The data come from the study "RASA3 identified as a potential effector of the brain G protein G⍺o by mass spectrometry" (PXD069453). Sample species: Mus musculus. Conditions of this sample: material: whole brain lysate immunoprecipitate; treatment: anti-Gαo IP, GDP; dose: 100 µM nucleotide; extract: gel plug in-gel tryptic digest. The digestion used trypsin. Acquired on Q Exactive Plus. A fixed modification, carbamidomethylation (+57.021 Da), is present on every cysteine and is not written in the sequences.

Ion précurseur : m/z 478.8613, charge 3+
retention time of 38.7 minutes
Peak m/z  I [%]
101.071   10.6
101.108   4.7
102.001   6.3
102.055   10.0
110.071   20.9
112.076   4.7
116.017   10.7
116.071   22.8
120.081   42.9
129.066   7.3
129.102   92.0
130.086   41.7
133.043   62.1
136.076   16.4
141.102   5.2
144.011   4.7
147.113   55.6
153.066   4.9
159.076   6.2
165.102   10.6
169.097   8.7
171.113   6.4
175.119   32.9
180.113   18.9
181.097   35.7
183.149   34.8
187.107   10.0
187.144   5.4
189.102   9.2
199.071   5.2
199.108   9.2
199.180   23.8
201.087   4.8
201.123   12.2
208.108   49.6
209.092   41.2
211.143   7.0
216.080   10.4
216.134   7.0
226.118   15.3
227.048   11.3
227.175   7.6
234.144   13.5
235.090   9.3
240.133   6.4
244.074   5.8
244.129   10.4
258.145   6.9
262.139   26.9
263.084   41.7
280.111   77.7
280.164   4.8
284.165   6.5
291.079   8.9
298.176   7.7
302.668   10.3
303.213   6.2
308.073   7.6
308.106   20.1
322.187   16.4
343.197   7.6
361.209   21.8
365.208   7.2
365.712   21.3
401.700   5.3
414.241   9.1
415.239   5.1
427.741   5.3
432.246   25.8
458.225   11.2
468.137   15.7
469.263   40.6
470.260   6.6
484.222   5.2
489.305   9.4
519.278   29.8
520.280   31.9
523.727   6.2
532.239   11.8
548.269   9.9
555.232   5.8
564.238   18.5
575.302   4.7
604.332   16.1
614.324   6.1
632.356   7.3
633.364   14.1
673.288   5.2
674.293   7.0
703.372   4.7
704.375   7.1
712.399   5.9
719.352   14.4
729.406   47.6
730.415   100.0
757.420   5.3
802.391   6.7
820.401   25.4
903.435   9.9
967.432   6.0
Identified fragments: 101.108 -> imm(K), 120.081 -> imm(F), 129.102 -> y_1-H2O+, 130.086 -> y_1-NH3+, 133.043 -> a_1+, 147.113 -> y_1+, 244.129 -> y_2-H2O+, 262.139 -> y_2+, 280.111 -> a_2+, 302.668 -> y_5++, 308.106 -> b_2+, 343.197 -> y_3-H2O+, 361.209 -> y_3+, 401.700 -> y_7-H2O++, 458.225 -> internal DDKV, 468.137 -> b_3+, 484.222 -> y_8++, 489.305 -> y_4+, 532.239 -> y_9-CH4SO++, 555.232 -> y_9-H2O++, 564.238 -> y_9++, 604.332 -> y_5+, 719.352 -> y_6+, 802.391 -> y_7-H2O+, 820.401 -> y_7+, 903.435 -> y_8-CH4SO+, 967.432 -> y_8+
Peptide: CFCM[Oxidation]TDDKVDK 99%
Modifications: oxidation on M4 | Formula: C57H91N15O22S3 | Share of listed intensity explained: 37% | Bonds covered: 9 of 10 | Protein's organism: Mus musculus | Residues whose order the peaks leave open: C1-F2